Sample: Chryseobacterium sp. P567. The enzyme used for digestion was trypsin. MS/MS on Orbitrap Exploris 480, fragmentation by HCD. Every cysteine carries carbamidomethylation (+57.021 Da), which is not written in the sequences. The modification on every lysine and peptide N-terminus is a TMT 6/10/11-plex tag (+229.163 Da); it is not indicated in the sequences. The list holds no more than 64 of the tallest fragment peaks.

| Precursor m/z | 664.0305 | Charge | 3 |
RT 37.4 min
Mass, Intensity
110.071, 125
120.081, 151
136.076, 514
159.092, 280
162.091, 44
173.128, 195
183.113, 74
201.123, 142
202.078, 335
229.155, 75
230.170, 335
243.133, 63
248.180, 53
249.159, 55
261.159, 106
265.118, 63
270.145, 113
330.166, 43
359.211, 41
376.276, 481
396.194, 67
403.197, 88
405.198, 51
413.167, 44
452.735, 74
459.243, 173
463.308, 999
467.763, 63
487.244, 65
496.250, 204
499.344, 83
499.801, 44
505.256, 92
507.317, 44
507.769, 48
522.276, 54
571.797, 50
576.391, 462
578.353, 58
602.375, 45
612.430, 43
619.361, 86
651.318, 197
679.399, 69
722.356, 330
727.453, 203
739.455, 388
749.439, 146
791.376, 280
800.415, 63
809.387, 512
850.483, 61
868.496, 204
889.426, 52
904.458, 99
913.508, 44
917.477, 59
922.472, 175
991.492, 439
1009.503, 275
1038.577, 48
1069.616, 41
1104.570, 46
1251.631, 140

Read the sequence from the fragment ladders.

The uncharged mass of the precursor at m/z 664.0305 (3+) is 1989.070 Da.

y series, C-terminal end first, starting from the mass of water plus a proton (19.018):
y1 376.276: +357.258 = K(+229.16)
y2 463.308: +87.032 = S
y3 576.391: +113.083 = L/I
y4 739.455: +163.064 = Y
y5 868.496: +129.041 = E
Mass difference, last y ion to MH+: 1121.58 = a gap (residues unknown)

b-ion ladder, read starting at the N-terminus, from a single proton (1.007):
b1 359.211: +358.204 = E with the terminal +229.16
b2 522.276: +163.065 = Y
b3 651.318: +129.042 = E
b4 722.356: +71.038 = A
b5 809.387: +87.031 = S
b6 922.472: +113.085 = L/I
b7 1009.503: +87.031 = S
b9 1251.631: +242.128 = a mass that would fit E + L/I

Between the cleavages of b 1009.503 and y 868.496, by the precursor mass: 113.09 = L/I

The matched sequence, EYEASISIEYLSK, has a theoretical mass of 1989.071 Da. The mass differences alone cannot distinguish L from I.

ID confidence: 99%
Peak identities: 136.076 Y immonium | 173.128 SI-CO internal | 183.113 SI-H2O internal | 201.123 SI internal | 230.170 cleaved tag | 243.133 IE internal | 330.166 SIE internal | 359.211 b1 | 376.276 y1 | 463.308 y2 | 522.276 b2 | 576.391 y3 | 651.318 b3 | 722.356 b4 | 739.455 y4 | 791.376 b5-H2O | 809.387 b5 | 850.483 y5-H2O | 868.496 y5 | 904.458 b6-H2O | 922.472 b6 | 991.492 b7-H2O | 1009.503 b7 | 1104.570 b8-H2O | 1251.631 b9